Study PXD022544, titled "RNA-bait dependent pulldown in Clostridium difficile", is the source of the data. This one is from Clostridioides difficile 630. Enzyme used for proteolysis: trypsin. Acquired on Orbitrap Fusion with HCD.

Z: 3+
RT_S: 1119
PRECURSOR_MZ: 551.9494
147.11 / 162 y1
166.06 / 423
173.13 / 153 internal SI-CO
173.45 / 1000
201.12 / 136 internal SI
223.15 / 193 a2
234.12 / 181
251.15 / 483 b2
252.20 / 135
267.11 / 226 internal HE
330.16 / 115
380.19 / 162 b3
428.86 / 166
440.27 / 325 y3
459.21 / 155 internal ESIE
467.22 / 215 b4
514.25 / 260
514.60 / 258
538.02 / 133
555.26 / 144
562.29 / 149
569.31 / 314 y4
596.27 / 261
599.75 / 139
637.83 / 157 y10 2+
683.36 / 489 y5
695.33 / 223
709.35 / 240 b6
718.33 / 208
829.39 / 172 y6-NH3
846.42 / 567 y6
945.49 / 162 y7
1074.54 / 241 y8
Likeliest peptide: IHESIEVYNEHRK (0.99)
Formula: C72H112N22O23
Monoisotopic mass: 1652.8271 Da
Intensity explained: 55%
Bonds covered: 10 of 12
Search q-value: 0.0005
Protein: (R)-2-hydroxyisocaproyl-CoA dehydratase beta subunit (hadC, Q5U923)
Measured neutral mass: 1652.826 Da
Order not shown by the fragments: I1-H2, H11-R12